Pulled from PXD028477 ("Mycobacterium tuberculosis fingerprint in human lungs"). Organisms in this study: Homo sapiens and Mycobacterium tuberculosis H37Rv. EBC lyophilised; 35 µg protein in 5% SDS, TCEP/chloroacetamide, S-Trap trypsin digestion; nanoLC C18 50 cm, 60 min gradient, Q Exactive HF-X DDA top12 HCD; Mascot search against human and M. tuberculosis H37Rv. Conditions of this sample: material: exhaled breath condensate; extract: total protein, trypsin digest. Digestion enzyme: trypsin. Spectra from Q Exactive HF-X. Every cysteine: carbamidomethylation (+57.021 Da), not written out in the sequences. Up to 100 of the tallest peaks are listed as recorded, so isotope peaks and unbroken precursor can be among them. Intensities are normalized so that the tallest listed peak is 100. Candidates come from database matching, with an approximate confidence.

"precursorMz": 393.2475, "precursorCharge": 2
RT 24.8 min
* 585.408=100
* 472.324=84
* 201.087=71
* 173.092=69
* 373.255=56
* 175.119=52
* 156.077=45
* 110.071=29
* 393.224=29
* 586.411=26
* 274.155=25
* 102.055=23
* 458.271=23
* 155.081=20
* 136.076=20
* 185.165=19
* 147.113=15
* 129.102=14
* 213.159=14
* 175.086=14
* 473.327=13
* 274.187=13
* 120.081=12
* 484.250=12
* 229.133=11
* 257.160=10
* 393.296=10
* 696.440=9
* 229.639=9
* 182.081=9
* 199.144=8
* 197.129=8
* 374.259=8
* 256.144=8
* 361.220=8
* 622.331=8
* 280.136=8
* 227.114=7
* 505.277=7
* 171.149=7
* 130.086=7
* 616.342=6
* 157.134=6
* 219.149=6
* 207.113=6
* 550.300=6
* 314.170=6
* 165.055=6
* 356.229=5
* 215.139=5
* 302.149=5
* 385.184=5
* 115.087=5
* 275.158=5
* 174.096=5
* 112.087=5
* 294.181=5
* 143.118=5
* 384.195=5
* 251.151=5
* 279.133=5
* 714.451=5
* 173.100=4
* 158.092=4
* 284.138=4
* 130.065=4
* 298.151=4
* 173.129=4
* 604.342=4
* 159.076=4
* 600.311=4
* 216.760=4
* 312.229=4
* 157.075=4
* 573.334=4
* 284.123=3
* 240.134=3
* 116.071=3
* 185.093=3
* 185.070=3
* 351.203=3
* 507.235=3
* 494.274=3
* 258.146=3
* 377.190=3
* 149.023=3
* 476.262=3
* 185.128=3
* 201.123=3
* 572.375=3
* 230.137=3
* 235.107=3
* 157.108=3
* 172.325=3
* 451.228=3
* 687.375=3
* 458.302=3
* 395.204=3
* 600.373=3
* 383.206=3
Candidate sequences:
1. AEIVVVR [99%]
Modified residues: none; Theoretical neutral mass: 784.4807 Da; Matched intensity: 53%; Organism: Mycobacterium tuberculosis; Neutral mass: 784.480 Da; Residues whose order the peaks leave open: none
Peak identities:
585.408 y5
472.324 y4
201.087 b2
173.092 a2
373.255 y3
175.119 y1
586.411 y5 isotope
102.055 imm(E)
185.165 IV-CO internal
213.159 IV internal
473.327 y4 isotope
274.187 y2
257.160 y2-NH3
696.440 y6-H2O
199.144 VV internal
374.259 y3 isotope
171.149 VV-CO internal
314.170 b3
356.229 y3-NH3
174.096 a2 isotope
112.087 imm(R-NH3)
714.451 y6
158.092 y1-NH3
312.229 IVV internal
157.108 y1-H2O